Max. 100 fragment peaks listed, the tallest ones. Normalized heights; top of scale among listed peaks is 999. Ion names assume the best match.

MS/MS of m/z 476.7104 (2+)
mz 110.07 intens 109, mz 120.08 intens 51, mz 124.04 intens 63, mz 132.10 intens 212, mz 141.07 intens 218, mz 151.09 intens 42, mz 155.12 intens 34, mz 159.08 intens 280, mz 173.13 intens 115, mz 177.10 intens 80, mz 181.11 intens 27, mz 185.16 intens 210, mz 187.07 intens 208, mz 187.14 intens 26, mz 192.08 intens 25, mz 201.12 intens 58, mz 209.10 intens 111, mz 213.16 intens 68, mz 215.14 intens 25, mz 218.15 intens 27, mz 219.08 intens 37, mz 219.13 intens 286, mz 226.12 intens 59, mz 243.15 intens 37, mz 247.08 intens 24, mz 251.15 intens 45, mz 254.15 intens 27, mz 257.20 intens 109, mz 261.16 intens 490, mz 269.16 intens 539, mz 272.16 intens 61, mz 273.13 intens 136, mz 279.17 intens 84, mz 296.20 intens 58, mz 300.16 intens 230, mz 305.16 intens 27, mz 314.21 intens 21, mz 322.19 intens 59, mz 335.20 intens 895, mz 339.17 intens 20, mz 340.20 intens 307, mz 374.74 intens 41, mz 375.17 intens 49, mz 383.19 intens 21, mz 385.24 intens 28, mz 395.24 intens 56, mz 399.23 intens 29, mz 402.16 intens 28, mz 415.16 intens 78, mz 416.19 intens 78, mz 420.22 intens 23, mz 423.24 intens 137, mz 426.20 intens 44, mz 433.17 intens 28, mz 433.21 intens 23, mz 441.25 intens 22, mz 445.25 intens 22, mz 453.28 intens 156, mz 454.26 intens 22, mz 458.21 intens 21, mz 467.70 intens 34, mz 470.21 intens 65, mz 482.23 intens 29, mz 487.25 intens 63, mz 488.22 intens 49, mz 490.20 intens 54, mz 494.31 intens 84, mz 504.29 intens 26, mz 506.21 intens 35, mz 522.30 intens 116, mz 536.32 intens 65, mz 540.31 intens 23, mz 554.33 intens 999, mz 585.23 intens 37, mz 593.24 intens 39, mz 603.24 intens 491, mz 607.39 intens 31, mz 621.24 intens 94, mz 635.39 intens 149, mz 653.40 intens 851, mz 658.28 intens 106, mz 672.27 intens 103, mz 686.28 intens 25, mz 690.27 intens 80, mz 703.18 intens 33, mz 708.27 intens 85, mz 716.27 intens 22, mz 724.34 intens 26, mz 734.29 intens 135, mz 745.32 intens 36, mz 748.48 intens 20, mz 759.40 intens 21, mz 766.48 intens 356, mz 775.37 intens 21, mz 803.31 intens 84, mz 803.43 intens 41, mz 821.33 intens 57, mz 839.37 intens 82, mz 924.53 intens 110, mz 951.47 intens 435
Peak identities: 132.10 y1, 219.13 y2, 724.34 y6, 839.37 y7, 488.22 b4, 603.24 b5, 734.29 b6, 821.33 b7, 201.12 y2-H2O, 339.17 b3-H2O, 470.21 b4-H2O, 585.23 b5-H2O, 716.27 b6-H2O, 803.31 b7-H2O, 402.16 b7-H2O 2+, 467.70 precursor-H2O 2+
Plausible peptides:
* (+42.01)-ADKMDMSL - good, 90%
Mods: acetylation on the N-terminus
Formula: C38H65N9O15S2
Monoisotopic mass: 951.4042 Da
Mass error: +2.2 ppm
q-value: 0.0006
From protein: THO complex subunit 4 (ALYREF, Q86V81)
Position in protein: 2-9
Order not fixed by the main ion series: K3-M4
Probably co-isolated: GEIVTIAHL, charge 2, m/z 476.78; its peaks: 187.07 b2, 269.16 y2, 300.16 b3, 340.20 y3, 399.23 b4, 453.28 y4, 554.33 y5, 653.40 y6, 766.48 y7

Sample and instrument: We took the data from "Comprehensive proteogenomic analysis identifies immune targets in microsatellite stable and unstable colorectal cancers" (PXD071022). The sample under study is from Homo sapiens. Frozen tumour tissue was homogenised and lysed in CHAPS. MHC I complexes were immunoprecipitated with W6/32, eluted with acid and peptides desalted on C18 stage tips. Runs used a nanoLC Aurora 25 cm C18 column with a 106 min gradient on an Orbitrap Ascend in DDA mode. Sample details: material: primary tumor tissue (large intestine); clinical group: colorectal adenocarcinoma; extract: HLA class I peptides (W6/32 immunoprecipitation). Digestion enzyme: none used. Instrument = Orbitrap Ascend.